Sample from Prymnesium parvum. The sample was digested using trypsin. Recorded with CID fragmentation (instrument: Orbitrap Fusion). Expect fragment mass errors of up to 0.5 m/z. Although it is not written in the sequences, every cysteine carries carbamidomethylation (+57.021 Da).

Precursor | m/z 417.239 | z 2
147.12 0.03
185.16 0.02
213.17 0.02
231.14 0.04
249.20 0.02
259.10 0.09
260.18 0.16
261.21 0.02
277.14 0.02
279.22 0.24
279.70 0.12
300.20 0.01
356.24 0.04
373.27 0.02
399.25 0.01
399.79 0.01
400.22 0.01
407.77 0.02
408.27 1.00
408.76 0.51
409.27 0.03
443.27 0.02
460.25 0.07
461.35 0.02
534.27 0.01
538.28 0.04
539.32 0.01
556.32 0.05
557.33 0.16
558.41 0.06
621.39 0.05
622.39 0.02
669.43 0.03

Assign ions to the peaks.
147.12	y1
259.10	b2-H2O
260.18	y2
277.14	b2
279.22	y5(2+)
373.27	y3
408.27	precursor-H2O(2+)
460.25	y4
461.35	y4 isotope
556.32	b5-H2O
557.33	y5
558.41	y5 isotope
669.43	b6-H2O

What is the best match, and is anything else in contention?
EFPSILK
ID confidence: firm, 99%